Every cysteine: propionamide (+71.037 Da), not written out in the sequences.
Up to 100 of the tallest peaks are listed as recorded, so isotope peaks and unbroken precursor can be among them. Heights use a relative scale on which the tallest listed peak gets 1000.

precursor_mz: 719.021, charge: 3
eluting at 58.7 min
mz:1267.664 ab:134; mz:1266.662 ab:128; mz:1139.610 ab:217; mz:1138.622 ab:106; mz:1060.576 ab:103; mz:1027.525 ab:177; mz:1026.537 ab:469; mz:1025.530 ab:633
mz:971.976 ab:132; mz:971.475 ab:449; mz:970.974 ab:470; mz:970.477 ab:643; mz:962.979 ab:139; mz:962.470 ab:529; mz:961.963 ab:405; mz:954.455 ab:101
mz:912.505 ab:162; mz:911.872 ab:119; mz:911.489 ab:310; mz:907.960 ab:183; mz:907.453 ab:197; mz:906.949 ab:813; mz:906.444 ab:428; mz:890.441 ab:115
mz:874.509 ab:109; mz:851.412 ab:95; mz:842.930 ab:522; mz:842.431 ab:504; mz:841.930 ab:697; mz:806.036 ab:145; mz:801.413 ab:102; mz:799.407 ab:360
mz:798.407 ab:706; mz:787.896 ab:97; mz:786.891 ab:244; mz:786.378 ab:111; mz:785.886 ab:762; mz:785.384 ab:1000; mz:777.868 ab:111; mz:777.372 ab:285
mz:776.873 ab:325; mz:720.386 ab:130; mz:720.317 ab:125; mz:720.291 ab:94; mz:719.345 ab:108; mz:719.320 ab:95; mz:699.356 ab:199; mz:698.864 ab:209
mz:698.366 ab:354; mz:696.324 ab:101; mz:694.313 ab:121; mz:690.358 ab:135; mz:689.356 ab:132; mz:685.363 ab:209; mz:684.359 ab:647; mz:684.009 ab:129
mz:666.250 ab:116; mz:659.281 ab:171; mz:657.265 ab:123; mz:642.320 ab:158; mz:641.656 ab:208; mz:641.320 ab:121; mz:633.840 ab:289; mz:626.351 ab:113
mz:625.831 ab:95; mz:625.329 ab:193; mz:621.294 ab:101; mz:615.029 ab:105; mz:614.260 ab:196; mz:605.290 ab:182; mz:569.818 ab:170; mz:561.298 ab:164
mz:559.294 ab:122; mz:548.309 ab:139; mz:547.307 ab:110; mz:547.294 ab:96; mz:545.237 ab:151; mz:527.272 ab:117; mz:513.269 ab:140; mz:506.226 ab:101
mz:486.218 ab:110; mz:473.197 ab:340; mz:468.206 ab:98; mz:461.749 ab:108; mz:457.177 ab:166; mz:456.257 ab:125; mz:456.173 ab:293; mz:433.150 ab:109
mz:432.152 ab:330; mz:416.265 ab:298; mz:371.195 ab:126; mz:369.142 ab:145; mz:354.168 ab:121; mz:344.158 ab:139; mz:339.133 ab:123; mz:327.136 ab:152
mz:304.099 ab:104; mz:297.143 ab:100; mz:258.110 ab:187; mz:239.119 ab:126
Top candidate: SQQEICEQLNINHMIQR - 99%
Modified residues: only the fixed ones; Calculated monoisotopic mass: 2154.0310 Da; Intensity explained: 72%; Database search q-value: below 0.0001; Protein: Ubiquitin conjugation factor E4 A (UBE4A, Q14139); Location: 74-90; Protein's organism: Homo sapiens; Observed mass: 2154.041 Da; Order not fixed by the main ion series: S1-Q2, I15-R17
Peak labels: 258.110 (int(QE)); 327.136 (b3-NH3); 344.158 (b3); 371.195 (int(QEI)); 416.265 (y3); 432.152 (int(CEQ)); 456.173 (b4-NH3); 456.257 (y7 2+); 457.177 (b4-NH3 isotope); 473.197 (b4); 513.269 (y8 2+); 545.237 (int(QEIC)); 547.307 (y4); 561.298 (y9-NH3 2+); 569.818 (y9 2+); 625.329 (y10-NH3 2+); 625.831 (y10-NH3 2+ isotope); 633.840 (y10 2+); 684.359 (y5); 685.363 (y5 isotope); 689.356 (y11-H2O 2+); 698.366 (y11 2+); 698.864 (y11 2+ isotope); 776.873 (y12-NH3 2+); 777.372 (y12-NH3 2+ isotope); 777.868 (y12-NH3 2+ 2nd isotope); 785.384 (y12 2+); 785.886 (y12 2+ isotope); 798.407 (y6); 799.407 (y6 isotope); 841.930 (y13 2+); 842.431 (y13 2+ isotope); 842.930 (y13 2+ 2nd isotope); 906.444 (y14 2+); 906.949 (y14 2+ isotope); 907.453 (y14 2+ 2nd isotope); 907.960 (y14 2+ 3rd isotope); 911.489 (y7); 961.963 (y15-NH3 2+); 962.470 (y15-NH3 2+ isotope); 962.979 (y15-NH3 2+ 2nd isotope); 970.477 (y15 2+); 970.974 (y15 2+ isotope); 971.475 (y15 2+ 2nd isotope); 971.976 (y15 2+ 3rd isotope); 1025.530 (y8); 1026.537 (y8 isotope); 1138.622 (y9); 1266.662 (y10); 1267.664 (y10 isotope)

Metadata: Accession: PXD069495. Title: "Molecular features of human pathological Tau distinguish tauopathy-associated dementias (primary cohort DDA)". The sample was taken from Homo sapiens. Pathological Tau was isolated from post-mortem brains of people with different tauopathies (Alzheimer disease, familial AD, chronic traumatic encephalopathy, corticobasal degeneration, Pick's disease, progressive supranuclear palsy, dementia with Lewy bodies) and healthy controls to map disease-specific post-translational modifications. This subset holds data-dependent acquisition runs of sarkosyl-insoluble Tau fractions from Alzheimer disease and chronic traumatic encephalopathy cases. The sample: material: cerebral cortex; clinical group: Alzheimer disease; extract: sarkosyl-insoluble fraction. The proteins were cleaved with trypsin. Spectrometer: timsTOF Pro.